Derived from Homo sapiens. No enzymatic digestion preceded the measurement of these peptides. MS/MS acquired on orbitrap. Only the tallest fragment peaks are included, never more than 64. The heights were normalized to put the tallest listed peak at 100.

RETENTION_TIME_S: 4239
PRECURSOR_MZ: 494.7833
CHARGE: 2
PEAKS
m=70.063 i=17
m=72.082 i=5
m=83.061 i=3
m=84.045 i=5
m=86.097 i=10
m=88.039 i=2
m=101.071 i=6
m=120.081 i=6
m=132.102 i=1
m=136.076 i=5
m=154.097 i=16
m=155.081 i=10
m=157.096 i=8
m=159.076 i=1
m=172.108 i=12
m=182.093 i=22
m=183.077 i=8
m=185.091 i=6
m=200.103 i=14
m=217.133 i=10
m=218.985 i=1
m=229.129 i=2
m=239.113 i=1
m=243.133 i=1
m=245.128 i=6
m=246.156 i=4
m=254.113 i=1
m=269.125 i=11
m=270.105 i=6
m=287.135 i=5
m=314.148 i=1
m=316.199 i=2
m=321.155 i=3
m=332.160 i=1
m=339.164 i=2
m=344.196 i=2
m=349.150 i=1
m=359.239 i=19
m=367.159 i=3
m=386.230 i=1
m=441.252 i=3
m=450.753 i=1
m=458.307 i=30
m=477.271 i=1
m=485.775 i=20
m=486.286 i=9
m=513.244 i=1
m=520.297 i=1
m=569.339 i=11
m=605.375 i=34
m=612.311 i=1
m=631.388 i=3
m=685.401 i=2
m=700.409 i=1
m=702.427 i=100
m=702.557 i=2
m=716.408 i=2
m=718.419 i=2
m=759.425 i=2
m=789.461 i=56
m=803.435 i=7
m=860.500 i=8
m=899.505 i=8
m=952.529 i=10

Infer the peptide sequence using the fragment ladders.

Neutral mass 987.552 Da (precursor m/z 494.7833, 2+).

y fragments, read from the C-terminus, starting with one water and one proton (19.018):
y2 246.156: +227.138 = a gap, perhaps A + R, or L/I + N, or Q + V
y3 359.239: +113.083 = L/I
y4 458.307: +99.068 = V
y5 605.375: +147.068 = F
y6 702.427: +97.052 = P
y7 789.461: +87.034 = S
y8 860.500: +71.039 = A
From the last y ion up to MH+: 128.06 = Q

With a proton (1.007) as the starting point, the b ladder from the N-terminus reads:
b2 200.103: +199.096 = a gap, perhaps A + Q
b3 287.135: +87.032 = S
b 899.505: +612.370 = a stretch of undetermined residues
Step from the final b ion to the whole peptide (MH+ - H2O): 71.04 = A

Joining the ladders at b 899.505 and y 246.156: 156.09 = R

The matching sequence is QASPFVLRA, which has a calculated mass of 987.550 Da. The masses do not tell L from I, so that choice is not read from the ladders.

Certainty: 99%
Explained peaks:
immonium P: 70.063
immonium V: 72.082
immonium Q-17: 84.045
immonium L/I: 86.097
a1: 101.071
immonium F: 120.081
internal SP-28: 157.096
internal AS: 159.076
a2: 172.108
b2-18: 182.093
b2-17: 183.077
internal SP: 185.091
b2: 200.103
internal PF-28: 217.133
y2-17: 229.129
internal PF: 245.128
y2: 246.156
b3-18: 269.125
b3-17: 270.105
b3: 287.135
internal SPF-18: 314.148
internal SPF: 332.160
internal PFV: 344.196
y3: 359.239
b4-17: 367.159
y7-18(2+): 386.230
b8-18(2+): 441.252
y4: 458.307
p-18(2+): 485.775
b5-18: 513.244
y5: 605.375
b6-18: 612.311
y6-17: 685.401
y6: 702.427
y7: 789.461
y8: 860.500
b8: 899.505